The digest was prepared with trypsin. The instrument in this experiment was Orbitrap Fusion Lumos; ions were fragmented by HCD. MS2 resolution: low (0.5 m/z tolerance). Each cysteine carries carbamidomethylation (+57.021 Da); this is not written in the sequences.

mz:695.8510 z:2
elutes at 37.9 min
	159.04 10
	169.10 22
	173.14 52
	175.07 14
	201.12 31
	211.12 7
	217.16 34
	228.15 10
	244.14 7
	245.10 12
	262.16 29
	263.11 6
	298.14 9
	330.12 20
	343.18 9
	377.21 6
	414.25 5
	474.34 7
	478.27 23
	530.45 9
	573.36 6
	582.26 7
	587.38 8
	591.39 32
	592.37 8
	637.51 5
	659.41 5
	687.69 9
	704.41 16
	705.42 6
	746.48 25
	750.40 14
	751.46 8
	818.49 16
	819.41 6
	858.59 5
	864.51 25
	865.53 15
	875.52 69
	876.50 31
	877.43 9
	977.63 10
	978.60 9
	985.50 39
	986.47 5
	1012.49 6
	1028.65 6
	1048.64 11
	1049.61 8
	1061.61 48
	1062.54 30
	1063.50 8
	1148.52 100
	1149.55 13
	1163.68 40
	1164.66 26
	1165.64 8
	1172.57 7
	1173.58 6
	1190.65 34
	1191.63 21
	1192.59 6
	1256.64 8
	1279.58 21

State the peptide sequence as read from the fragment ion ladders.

Neutral mass 1389.687 Da (precursor m/z 695.8510, 2+).

y ions read from the C-terminal end; the starting point is water plus a proton (19.018):
y1 175.07: +156.05 = R
y2 262.16: +87.09 = S
y3 377.21: +115.05 = D
y4 478.27: +101.06 = T
y5 591.39: +113.12 = L/I
y6 704.41: +113.02 = L/I
y7 818.49: +114.08 = N
y8 875.52: +57.03 = G
y9 1061.61: +186.09 = W
y10 1190.65: +129.04 = E
Final y -> MH+: 200.04 = a gap, perhaps A + E, or L/I + S, or T + V

b-ion ladder, read starting at the N-terminus, from a single proton (1.007):
b2 201.12: +200.11 = a gap, perhaps A + E, or L/I + S, or T + V
b3 330.12: +129.00 = E

From these steps alone: <gap 200.11>EWGNLLTDSR. Leu and Ile weigh the same, so both are written L.

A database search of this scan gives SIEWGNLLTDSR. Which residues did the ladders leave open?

SI weighs 200.116, for the gap of 200.11.
Calculated mass 1389.689 Da; observed 1389.687 Da.

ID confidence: near certain, 99%
Identified fragments:
| m/z | ion |
|---|---|
| 159.04 | immonium W |
| 173.14 | a2 |
| 175.07 | y1 |
| 201.12 | b2 |
| 244.14 | y2-H2O |
| 245.10 | y2-NH3 |
| 262.16 | y2 |
| 330.12 | b3 |
| 377.21 | y3 |
| 478.27 | y4 |
| 591.39 | y5 |
| 592.37 | y5 isotope |
| 659.41 | a6 |
| 704.41 | y6 |
| 705.42 | y6 isotope |
| 818.49 | y7 |
| 819.41 | y7 isotope |
| 858.59 | y8-NH3 |
| 875.52 | y8 |
| 876.50 | y8 isotope |
| 1061.61 | y9 |
| 1062.54 | y9 isotope |
| 1172.57 | y10-H2O |
| 1190.65 | y10 |
| 1191.63 | y10 isotope |